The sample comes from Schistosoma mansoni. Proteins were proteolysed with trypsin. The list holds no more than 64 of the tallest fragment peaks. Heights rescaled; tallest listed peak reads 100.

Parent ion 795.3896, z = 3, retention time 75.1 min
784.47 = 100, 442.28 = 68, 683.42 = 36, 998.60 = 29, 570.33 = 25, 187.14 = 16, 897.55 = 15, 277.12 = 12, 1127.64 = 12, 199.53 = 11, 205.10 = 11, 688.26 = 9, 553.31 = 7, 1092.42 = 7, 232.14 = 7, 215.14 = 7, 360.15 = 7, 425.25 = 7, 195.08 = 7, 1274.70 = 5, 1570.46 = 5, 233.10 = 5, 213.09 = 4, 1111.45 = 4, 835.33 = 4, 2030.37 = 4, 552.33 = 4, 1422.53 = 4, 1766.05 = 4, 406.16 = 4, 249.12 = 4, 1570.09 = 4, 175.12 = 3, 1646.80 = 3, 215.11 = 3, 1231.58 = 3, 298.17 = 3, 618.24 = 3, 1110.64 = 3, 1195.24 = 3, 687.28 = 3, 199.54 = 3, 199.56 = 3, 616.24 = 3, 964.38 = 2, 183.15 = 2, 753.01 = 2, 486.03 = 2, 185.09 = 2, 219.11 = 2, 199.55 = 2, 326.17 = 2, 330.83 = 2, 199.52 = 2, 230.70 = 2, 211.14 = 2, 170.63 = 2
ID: TMGNTEAFEEFETITLQPIGR - 0.99
PTMs: none
Elemental formula: C104H162N26O36S
Precursor error: +4.4 ppm
Ion assignments: y7 (784.47), y4 (442.28), y6 (683.42), y9 (998.60), y5 (570.33), int. TI-CO (187.14), y8 (897.55), int. FE (277.12), y10 (1127.64), a2 (205.10), b7-NH3 (688.26), y5-NH3 (553.31), b10-H2O (1092.42), y2 (232.14), int. TI (215.14), y4-NH3 (425.25), y11 (1274.70), b2 (233.10), b8-NH3 (835.33), int. FEE (406.16), int. FE-CO (249.12), y1 (175.12), y2-NH3 (215.11), b7-H2O (687.28), b6-H2O (616.24), b9-NH3 (964.38), int. PI-CO (183.15), int. AF (219.11), int. PI (211.14)